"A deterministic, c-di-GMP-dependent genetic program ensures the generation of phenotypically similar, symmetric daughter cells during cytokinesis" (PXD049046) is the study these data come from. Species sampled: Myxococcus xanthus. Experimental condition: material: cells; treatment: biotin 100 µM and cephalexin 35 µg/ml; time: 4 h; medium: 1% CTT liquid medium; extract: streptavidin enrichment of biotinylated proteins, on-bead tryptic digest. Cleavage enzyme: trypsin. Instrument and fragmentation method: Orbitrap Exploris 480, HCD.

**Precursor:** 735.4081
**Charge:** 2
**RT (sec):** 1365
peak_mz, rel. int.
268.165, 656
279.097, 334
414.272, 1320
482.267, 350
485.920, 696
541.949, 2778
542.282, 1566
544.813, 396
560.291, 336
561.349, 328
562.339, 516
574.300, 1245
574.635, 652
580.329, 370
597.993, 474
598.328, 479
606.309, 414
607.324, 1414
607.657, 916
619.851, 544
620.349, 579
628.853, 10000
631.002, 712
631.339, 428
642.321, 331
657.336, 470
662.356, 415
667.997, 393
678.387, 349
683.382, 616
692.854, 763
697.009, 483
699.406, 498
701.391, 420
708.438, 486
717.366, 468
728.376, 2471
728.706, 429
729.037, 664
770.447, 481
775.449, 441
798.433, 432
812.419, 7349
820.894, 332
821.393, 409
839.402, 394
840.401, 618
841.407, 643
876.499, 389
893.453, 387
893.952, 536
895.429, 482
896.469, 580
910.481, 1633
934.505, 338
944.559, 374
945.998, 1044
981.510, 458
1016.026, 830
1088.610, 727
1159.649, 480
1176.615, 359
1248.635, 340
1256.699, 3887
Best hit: NVPAGSHVLLTFSK 99%
Molecular formula: C67H108N18O19; Theoretical neutral mass: 1468.8038 Da; Precursor error: -1.5 ppm; Share of listed intensity explained: 32%; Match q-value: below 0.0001; Measured neutral mass: 1468.802 Da; Residues the ladder does not order: G5-S6, H7-V8, T11-S13
Explained peaks: y4 = 482.267 | y6 = 708.438 | y8 = 944.559 | y10 = 1088.610 | y10^2+ = 544.813 | y11 = 1159.649 | y11^2+ = 580.329 | y12 = 1256.699 | y12^2+ = 628.853 | y13^2+ = 678.387 | b13^2+ = 662.356 | y12-18^2+ = 619.851 | y12-17^2+ = 620.349 | internal-VPA = 268.165